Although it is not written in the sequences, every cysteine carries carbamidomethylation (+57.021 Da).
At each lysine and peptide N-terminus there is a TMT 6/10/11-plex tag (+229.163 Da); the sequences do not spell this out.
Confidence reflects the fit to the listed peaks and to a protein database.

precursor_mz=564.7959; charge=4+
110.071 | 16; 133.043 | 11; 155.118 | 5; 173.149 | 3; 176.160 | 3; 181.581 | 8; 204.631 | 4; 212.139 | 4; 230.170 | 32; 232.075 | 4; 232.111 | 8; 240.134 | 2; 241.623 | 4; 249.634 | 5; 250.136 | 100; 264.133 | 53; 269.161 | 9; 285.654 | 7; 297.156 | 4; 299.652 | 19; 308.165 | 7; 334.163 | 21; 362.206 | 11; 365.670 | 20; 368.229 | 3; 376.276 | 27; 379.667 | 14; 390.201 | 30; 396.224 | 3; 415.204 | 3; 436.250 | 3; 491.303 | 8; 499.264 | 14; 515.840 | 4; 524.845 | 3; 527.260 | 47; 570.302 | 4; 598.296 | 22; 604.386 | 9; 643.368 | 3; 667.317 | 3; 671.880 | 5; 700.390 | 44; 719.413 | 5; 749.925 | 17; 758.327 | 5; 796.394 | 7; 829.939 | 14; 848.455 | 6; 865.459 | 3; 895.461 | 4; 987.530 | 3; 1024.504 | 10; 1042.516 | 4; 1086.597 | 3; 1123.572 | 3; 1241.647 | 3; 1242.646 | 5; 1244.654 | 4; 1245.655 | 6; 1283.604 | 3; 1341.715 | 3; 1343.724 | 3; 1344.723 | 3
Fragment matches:
  376.276 y1 +K
  491.303 y2 +D
  604.386 y3 +I
  719.413 y4 +D
  848.455 y5 +E
  643.368 y9++
  671.880 y10++ +G
  700.390 y11++ +G
  749.925 y12++ +V
  829.939 y13++ +C
  865.459 y14++ +A
  390.201 b1 +C
  527.260 b2 +H
  264.133 b2++
  598.296 b3 +A
  299.652 b3++
  758.327 b4 +C
  379.667 b4++
  987.530 y6-NH3
  1086.597 y7-NH3
  362.206 a1
  499.264 a2
  570.302 a3
  232.075 AC internal
  240.134 GT(-18.01)V internal
  297.156 VGGT(-18.01) internal
  110.071 Imm-H
  133.043 Imm-C(cam)
  230.170 whole tag
Hits:
1. CHACVGGT(-18.01)VVREDIDK	0.85
PTMs: dehydration on T8
Elemental formula: C89[13C]8H160N26[15N]2O29S2
Monoisotopic mass: 2255.1557 Da
Precursor error: -0.5 ppm
Backbone bonds with an ion: 12 of 15
Residues the ladder does not order: T8-R11

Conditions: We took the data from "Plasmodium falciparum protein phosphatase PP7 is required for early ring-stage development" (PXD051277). Sampled organism(s): Plasmodium falciparum 3D7. Recorded for this sample: strain: 3D7 DiCre PP7-HA:loxP; material: schizonts (saponin-lysed parasite pellet); medium: RPMI 1640 with Albumax II in human erythrocytes; extract: SMOAC phosphopeptide enrichment, basic reversed-phase fractionation; tmt channels: vehicle (DMSO) vs rapamycin-induced PP7 disruption, 5 each; fraction: fraction 4. Proteolysis was carried out with trypsin. Run on Orbitrap Eclipse, fragmented with HCD.